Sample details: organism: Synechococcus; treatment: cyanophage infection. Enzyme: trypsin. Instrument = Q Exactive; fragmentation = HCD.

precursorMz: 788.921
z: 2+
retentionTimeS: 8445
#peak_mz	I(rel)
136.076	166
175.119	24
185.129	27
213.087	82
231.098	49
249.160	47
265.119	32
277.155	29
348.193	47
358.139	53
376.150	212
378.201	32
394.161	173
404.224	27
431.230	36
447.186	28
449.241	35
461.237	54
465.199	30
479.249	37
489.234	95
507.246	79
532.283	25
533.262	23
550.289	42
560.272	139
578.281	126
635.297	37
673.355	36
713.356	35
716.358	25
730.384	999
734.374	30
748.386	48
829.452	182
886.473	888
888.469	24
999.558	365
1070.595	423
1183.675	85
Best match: ETYIALGVPTQSAAR (prob. 99%)
Mods: none; Elemental formula: C69H113N19O23; Theoretical neutral mass: 1575.8257 Da; Share of listed intensity explained: 93%; Cleavages seen: 10 of 14; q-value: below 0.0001; Stretches of unproven order: E1-T2, P9-T10, S12-A14
Explained peaks: 730.384 -> y7, 886.473 -> y9, 1070.595 -> y11, 999.558 -> y10, 376.150 -> b3-18, 829.452 -> y8, 394.161 -> b3, 136.076 -> immonium Y, 560.272 -> b5-18, 578.281 -> b5, 489.234 -> b4-18, 1183.675 -> y12, 213.087 -> b2-18, 507.246 -> b4, 231.098 -> b2, 748.386 -> b7, 249.160 -> int(YI-28), 348.193 -> int(YIA), 550.289 -> a5, 479.249 -> a4, 673.355 -> b6-18, 449.241 -> int(TYIA), 713.356 -> y7-17, 378.201 -> int(TYI), 265.119 -> int(TY), 277.155 -> int(YI), 404.224 -> y4, 185.129 -> int(IA), 532.283 -> y5, 175.119 -> y1